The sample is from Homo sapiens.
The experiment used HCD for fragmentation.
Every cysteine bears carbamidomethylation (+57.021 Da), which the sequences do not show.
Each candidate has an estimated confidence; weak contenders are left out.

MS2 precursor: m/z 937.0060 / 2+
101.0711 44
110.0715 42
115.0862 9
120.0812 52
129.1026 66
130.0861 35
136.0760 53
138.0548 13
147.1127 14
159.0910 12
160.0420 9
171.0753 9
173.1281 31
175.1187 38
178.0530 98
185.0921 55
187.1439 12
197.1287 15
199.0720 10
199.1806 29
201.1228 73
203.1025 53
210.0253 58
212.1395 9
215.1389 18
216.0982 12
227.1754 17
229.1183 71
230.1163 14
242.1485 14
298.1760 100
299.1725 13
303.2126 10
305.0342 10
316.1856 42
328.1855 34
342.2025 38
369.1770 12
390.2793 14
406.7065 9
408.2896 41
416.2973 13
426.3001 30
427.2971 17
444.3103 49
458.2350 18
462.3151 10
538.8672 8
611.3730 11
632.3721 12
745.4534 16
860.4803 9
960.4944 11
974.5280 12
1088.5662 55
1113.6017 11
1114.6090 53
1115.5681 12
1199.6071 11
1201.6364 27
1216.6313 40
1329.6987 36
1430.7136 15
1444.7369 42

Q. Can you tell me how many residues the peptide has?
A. Length: 16 residues.

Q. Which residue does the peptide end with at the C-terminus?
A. Lysine, i.e. K.

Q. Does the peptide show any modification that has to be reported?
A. No, none.

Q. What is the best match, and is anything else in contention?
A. TTLLDLQNNDISELRK
P(correct): 99%

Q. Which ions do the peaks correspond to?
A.
m/z 147.1127: y1 +K
m/z 303.2126: y2 +R
m/z 416.2973: y3 +L
m/z 632.3721: y5 +SE
m/z 745.4534: y6 +I
m/z 860.4803: y7 +D
m/z 974.5280: y8 +N
m/z 1088.5662: y9 +N
m/z 1216.6313: y10 +Q
m/z 1329.6987: y11 +L
m/z 1444.7369: y12 +D
m/z 203.1025: b2 +TT
m/z 316.1856: b3 +L
m/z 129.1026: y1-H2O
m/z 130.0861: y1-NH3
m/z 1199.6071: y10-NH3
m/z 185.0921: b2-H2O
m/z 298.1760: b3-H2O
m/z 342.2025: internal LLD
m/z 101.0711: immonium Q

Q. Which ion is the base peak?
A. What appears at m/z 298.1760 is b3-H2O, namely the first 3 residues (TTL), charge 1+ after loss of water.

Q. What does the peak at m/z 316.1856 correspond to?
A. m/z 316.1856 is due to b3, that is, the first 3 residues (TTL), charge 1+.

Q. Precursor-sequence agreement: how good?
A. With a calculated m/z of 937.0049, the error comes to +1.2 ppm.